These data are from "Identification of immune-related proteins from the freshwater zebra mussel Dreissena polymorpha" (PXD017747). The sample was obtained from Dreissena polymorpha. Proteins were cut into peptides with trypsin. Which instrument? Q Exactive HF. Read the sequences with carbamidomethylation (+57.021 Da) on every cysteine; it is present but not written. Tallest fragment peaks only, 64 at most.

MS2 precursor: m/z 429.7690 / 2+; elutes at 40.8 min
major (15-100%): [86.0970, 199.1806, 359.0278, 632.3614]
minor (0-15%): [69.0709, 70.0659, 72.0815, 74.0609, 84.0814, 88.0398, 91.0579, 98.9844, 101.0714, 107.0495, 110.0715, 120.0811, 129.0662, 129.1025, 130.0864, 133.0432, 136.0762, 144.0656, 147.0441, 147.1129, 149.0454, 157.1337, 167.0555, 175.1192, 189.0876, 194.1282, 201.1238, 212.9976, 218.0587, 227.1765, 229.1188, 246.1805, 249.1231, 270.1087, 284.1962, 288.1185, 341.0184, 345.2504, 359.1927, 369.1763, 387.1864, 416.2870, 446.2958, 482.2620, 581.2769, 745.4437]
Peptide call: LLGETVVK (confident, 99%)
Monoisotopic mass: 857.5222 Da; Mass error: +1.4 ppm; Intensity explained: 66%; Bonds covered: 7 of 7; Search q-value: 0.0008; Source protein: Glycerol-3-phosphate dehydrogenase [NAD(+)] (DPMN_078870, A0A9D3YR99); Location: 273-280; Measured neutral mass: 857.523 Da
Ion assignments:
* 72.0815 = immonium V
* 74.0609 = immonium T
* 84.0814 = immonium K-NH3
* 86.0970 = immonium L/I
* 129.1025 = y1-H2O
* 130.0864 = y1-NH3
* 147.1129 = y1
* 199.1806 = a2
* 201.1238 = internal-TV
* 227.1765 = b2
* 246.1805 = y2
* 270.1087 = internal-GET-H2O
* 284.1962 = b3
* 288.1185 = internal-GET
* 345.2504 = y3
* 387.1864 = internal-GETV
* 446.2958 = y4
* 632.3614 = y6
* 745.4437 = y7